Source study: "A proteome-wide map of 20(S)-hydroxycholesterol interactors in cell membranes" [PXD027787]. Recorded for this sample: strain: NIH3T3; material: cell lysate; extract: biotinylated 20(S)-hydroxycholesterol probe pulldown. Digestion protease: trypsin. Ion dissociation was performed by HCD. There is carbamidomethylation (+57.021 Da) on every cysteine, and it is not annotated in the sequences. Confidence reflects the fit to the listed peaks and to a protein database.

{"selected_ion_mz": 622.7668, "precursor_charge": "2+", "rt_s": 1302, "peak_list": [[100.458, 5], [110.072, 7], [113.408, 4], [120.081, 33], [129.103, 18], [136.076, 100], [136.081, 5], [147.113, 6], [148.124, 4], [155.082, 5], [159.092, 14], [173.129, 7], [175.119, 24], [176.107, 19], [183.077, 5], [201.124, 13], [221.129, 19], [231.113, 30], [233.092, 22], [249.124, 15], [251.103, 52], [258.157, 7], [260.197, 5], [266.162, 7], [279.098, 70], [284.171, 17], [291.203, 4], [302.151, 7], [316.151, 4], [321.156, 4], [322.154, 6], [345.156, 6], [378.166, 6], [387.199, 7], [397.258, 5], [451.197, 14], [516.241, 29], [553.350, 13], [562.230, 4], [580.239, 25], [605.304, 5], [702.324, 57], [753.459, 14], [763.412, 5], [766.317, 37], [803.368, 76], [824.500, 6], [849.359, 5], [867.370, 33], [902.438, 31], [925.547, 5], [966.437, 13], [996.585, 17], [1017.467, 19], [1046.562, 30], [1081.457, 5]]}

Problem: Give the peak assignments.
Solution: 136.076 -> imm(Y), 159.092 -> imm(W), 173.129 -> internal VT-CO, 175.119 -> y1, 201.124 -> internal VT, 251.103 -> a2, 258.157 -> y2-CH4SO, 279.098 -> b2, 316.151 -> internal DVT, 322.154 -> y2, 378.166 -> b3, 387.199 -> y3-CH4SO, 451.197 -> y3, 516.241 -> y4-CH4SO, 562.230 -> y4-H2O, 580.239 -> y4, 702.324 -> y5-CH4SO, 766.317 -> y5, 803.368 -> y6-CH4SO, 849.359 -> y6-H2O, 867.370 -> y6, 902.438 -> y7-CH4SO, 966.437 -> y7, 1017.467 -> y8-CH4SO, 1081.457 -> y8

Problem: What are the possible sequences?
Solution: YDVTWEEM[+15.9949]R - 99%

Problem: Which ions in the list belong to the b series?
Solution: b2 and b3.

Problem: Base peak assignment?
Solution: The peak at m/z 136.076 is assigned to imm(Y), which represents the immonium ion of tyrosine.

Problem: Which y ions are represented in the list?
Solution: y1, y2, y3, y4, y5, y6, y7 and y8.